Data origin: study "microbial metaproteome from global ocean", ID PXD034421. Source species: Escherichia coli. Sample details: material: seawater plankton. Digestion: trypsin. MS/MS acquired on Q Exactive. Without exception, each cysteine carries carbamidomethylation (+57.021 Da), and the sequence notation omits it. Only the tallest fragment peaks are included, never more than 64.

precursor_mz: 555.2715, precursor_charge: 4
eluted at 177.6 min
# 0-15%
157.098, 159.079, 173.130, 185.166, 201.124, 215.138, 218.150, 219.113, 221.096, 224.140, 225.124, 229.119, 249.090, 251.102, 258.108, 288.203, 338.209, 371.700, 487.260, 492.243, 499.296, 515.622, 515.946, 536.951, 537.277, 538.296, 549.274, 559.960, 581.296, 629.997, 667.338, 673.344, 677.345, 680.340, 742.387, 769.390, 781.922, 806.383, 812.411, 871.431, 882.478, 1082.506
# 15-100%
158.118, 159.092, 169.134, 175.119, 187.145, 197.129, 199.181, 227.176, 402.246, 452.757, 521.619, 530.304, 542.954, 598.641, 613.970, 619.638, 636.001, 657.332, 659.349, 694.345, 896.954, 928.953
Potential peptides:
  M[+15.9949]TLDDFRIKFEM[+15.9949]EQNLR (very high)
Modifications: oxidation on M1 and oxidation on M12 | Calculated monoisotopic mass: 2217.0558 Da | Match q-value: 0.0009 | From protein: Keratin, type I cytoskeletal 9 (KRT9, P35527) | Location: 234-250 | Neutral mass: 2217.057 Da | Order taken from the database: M1-T2, F6-K9, F10-E11
Ion assignments: [(175.119, "y1"), (221.096, "a2"), (249.090, "b2"), (288.203, "y2"), (402.246, "y3"), (530.304, "y4"), (542.954, "y12(3+)"), (581.296, "y13(3+)"), (619.638, "y14(3+)"), (657.332, "y15(3+)"), (659.349, "y5"), (742.387, "y6-CH4SO"), (806.383, "y6"), (871.431, "y13(2+)"), (896.954, "y14-CH4SO(2+)"), (928.953, "y14(2+)"), (1082.506, "y8")]